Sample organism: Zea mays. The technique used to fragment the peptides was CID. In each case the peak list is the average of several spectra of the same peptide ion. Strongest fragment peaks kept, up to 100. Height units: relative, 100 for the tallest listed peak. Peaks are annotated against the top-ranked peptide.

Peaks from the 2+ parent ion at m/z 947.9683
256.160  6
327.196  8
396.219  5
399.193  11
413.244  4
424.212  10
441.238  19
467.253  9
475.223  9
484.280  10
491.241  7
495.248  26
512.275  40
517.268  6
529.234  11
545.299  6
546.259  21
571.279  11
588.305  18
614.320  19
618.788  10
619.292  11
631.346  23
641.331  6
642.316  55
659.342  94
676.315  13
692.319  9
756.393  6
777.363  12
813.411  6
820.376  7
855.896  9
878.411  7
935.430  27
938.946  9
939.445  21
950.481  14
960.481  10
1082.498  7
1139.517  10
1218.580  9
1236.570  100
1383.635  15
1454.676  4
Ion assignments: 491.241: y4 | 619.292: y6 | 676.315: y7 | 777.363: y8 | 878.411: y9 | 935.430: y10 | 1082.498: y11 | 1139.517: y12 | 1236.570: y13 | 618.788: y13++ | 1383.635: y14 | 692.319: y14++ | 1454.676: y15 | 820.376: y17++ | 855.896: y18++ | 256.160: b3 | 327.196: b4 | 441.238: b5 | 512.275: b6 | 659.342: b7 | 756.393: b8 | 813.411: b9 | 960.481: b10 | 424.212: b5-NH3 | 495.248: b6-NH3 | 641.331: b7-H2O | 642.316: b7-NH3 | 413.244: a5 | 484.280: a6 | 631.346: a7 | 938.946: precursor-H2O++ | 939.445: precursor-NH3++
Best match: IAAANAFPGFGTTGGADTQK 0.99
Modified residues: none
Molecular formula: C83H127N23O28
Theoretical neutral mass: 1893.9221 Da
Order taken from the database: I1-A2, G15-A16, D17-K20